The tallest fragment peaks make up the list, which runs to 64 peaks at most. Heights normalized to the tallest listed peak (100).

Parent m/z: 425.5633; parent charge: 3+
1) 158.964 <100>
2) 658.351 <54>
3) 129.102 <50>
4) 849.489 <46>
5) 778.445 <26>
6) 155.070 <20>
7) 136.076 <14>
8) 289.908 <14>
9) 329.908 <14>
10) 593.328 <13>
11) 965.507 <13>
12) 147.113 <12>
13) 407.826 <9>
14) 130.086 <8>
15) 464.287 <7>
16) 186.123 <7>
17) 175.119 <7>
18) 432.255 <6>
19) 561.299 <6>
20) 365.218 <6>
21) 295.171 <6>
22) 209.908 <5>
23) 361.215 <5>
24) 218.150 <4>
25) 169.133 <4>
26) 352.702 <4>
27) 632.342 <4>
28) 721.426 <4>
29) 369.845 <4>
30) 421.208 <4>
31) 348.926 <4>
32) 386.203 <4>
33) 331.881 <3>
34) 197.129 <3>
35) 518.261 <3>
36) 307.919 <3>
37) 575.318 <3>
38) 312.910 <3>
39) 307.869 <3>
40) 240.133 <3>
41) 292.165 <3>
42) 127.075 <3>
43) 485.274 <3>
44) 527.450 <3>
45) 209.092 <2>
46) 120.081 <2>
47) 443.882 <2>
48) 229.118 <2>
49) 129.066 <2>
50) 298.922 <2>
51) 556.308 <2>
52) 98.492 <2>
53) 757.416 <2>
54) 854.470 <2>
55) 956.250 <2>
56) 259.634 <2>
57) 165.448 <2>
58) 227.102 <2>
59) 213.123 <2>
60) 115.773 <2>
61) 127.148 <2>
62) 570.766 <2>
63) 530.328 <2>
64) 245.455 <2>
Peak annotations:
mz,ion
175.119,y1 +R
432.255,y3 +KE
561.299,y4 +E
658.351,y5 +P
757.416,y6 +V
854.470,y7 +P
556.308,y9²⁺ +KE
292.165,b2 +YK
421.208,b3 +E
518.261,b4 +P
259.634,b4²⁺
965.507,y8-H2O
136.076,imm. Y
Interpretation: YKEPVPEKER
Probability correct: 99%
Other candidates: nothing close
Calculated monoisotopic mass: 1273.6667 Da | Explained intensity: 21% | Cleavages seen: 8 of 9 | Protein match: Putative pre-mRNA processing ribonucleoprotein, snoRNA-binding domain (NVIE_017460, A0A060HHE1) | Residues: 379-388 | Organism: Nitrososphaera viennensis | Neutral mass: 1273.668 Da | Order taken from the database: K8-E9

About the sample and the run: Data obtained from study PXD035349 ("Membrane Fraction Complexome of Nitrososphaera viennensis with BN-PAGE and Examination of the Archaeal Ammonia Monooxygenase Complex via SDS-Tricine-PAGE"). Biological source: Nitrososphaera viennensis EN76. Experimental condition: strain: EN76; material: membrane fraction; medium: freshwater medium with ammonium chloride and pyruvate; setting: continuous bioreactor culture; extract: n-dodecyl-beta-D-maltoside solubilised membrane proteins, gel bands. Protease: trypsin. Measured on Q Exactive HF. Charge deconvolution was applied to those fragments whose charge was readable.